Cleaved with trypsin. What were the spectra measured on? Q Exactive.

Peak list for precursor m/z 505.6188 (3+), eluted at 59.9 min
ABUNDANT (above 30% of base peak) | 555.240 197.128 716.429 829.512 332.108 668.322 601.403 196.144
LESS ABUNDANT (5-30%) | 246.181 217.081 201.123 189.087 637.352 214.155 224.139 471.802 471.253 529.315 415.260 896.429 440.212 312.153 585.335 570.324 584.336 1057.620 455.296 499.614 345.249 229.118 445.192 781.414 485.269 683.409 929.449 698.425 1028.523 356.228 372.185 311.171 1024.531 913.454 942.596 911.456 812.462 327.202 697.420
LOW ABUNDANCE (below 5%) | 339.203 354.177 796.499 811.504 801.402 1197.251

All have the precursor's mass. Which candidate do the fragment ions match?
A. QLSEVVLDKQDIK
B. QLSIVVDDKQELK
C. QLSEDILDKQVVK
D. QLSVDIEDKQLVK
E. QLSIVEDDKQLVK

Pick C, QLSEDILDKQVVK. b and y ions matched in the spectrum: 3 for A, 1 for B, 11 for C, 3 for D and 3 for E.

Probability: 99%
Identified fragments: b5-H2O at 555.24 | y6 at 716.43 | y7 at 829.51 | internal SED at 332.11 | b6-H2O at 668.32 | y5 at 601.40 | y2 at 246.18 | internal SE at 217.08 | internal LS at 201.12 | internal SE-CO at 189.09 | y11++ at 637.35 | a2 at 214.16 | b2-H2O at 224.14 | y8++ at 471.80 | internal DKQV at 471.25 | y9++ at 529.32 | y7++ at 415.26 | b8-H2O at 896.43 | b4-H2O at 440.21 | b3-NH3 at 312.15 | y9 at 1057.62 | y4-H2O at 455.30 | prec-H2O+++ at 499.61 | y3 at 345.25 | internal DI at 229.12 | internal LSED at 445.19 | b7-H2O at 781.41 | internal LDKQ at 485.27 | internal KQV at 356.23 | internal DKQ at 372.19 | b3-H2O at 311.17 | b9-H2O at 1024.53 | y8 at 942.60 | internal QVV at 327.20 | y7-H2O at 811.50